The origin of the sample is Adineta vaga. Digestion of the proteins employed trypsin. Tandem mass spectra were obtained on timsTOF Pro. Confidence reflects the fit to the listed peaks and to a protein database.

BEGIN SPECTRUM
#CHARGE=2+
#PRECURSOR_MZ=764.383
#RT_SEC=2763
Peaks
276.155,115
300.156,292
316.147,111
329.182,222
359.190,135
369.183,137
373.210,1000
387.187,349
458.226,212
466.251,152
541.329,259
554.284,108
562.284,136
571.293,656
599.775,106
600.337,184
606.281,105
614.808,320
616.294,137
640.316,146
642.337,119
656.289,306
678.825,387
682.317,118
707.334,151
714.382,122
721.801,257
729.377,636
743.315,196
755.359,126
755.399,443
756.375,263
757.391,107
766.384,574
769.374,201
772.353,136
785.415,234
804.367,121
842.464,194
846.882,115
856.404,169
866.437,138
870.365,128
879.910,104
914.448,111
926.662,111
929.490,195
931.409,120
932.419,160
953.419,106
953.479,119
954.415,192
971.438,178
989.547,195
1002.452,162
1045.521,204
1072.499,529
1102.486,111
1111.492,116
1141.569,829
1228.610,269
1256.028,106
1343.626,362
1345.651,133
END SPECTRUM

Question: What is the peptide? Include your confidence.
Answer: AIDSPDSLENIPEK
Match confidence: 99%

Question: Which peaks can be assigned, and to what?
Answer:
* 276.155 = y2
* 300.156 = b3
* 369.183 = b4-H2O
* 373.210 = y3
* 387.187 = b4
* 562.284 = y10-H2O++
* 571.293 = y10++
* 600.337 = y5
* 614.808 = y11++
* 656.289 = PDSLEN internal
* 729.377 = y6
* 842.464 = y7
* 929.490 = y8
* 1141.569 = y10
* 1228.610 = y11
* 1343.626 = y12

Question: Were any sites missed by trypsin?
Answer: None were missed.

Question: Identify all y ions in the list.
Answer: y2, y3, y5, y6, y7, y8, y10, y11 and y12.

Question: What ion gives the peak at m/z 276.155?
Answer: m/z 276.155 is labelled y2, which refers to the last 2 residues (EK), charge 1+.